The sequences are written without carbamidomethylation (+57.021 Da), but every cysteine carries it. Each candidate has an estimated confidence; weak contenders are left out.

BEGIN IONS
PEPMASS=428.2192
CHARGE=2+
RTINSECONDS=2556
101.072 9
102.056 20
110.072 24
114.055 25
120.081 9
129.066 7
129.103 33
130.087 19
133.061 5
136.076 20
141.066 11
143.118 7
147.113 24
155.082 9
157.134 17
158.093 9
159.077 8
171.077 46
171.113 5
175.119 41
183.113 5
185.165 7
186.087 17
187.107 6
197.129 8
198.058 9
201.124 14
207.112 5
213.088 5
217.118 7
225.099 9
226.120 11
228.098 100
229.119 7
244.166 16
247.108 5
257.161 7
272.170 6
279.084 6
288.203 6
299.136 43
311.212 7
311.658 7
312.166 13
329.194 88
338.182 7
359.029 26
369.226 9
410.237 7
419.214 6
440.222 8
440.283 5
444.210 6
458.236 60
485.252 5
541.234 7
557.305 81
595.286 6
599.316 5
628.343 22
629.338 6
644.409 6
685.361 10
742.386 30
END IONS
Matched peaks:
y1 +R: 175.119
y3 +PG: 329.194
y4 +E: 458.236
y5 +V: 557.305
y6 +A: 628.343
y7 +G: 685.361
y8 +G: 742.386
b1 +[+42.0106]-A: 114.055
b2 +G: 171.077
b3 +G: 228.098
b4 +A: 299.136
y1-NH3: 158.093
y3-NH3: 312.166
y4-H2O: 440.222
precursor-H2O²⁺: 419.214
internal GA-CO: 101.072
internal GA: 129.066
internal AV-CO: 143.118
internal PG: 155.082
internal AV: 171.113
internal GGA: 186.087
internal VE-CO: 201.124
internal VE: 229.119
immonium E: 102.056
Possible identities:
* [+42.0106]-AGGAVEPGR | 0.99
Modified residues: acetylation on the N-terminus
Chemical formula: C35H58N12O13
Calculated mass: 854.4246 Da
Explained intensity: 63%
Bonds covered: 7 of 8
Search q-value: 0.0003
Order taken from the database: P7-G8

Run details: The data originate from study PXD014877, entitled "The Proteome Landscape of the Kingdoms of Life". Sample conditions: organism: Gallus gallus; fraction: high-pH fraction 7. The digest was prepared with trypsin. The instrument in this experiment was Q Exactive; ions were fragmented by HCD.